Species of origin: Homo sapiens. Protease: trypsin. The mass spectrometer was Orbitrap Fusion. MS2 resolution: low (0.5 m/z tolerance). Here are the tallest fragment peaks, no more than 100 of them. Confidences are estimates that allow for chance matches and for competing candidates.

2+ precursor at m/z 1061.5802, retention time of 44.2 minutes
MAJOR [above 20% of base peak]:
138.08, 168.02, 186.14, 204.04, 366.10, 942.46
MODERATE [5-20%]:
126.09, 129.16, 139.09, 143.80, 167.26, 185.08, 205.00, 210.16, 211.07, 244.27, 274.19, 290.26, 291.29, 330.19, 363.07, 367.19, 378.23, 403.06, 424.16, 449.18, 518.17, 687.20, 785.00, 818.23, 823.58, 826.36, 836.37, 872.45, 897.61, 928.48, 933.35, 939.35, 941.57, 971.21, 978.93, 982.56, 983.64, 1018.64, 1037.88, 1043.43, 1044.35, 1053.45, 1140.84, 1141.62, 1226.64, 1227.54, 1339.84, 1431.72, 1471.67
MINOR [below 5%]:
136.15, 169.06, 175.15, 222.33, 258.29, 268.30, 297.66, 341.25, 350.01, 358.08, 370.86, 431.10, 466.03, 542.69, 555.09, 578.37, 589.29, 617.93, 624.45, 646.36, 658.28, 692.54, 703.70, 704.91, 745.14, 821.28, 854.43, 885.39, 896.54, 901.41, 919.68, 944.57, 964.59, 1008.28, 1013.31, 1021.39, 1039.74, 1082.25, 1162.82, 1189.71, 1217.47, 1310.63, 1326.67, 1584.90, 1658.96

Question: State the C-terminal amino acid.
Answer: Lysine, symbol K.

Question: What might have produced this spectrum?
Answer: GPLLASLSGSTRPPPIEASSGK
ID confidence: very strong
Other contenders: -

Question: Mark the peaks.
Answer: y2 (204.04); y2-H2O (186.14); y10 (982.56); b12 (1140.84); y5 (449.18); y19++ (928.48); y1-H2O (129.16); y10 isotope (983.64); y4 (378.23); y3-NH3 (274.19); b15 (1431.72); y6 (578.37); y13 (1326.67); y10-H2O (964.59); a7 (624.45); y9 (885.39); b3 (268.30)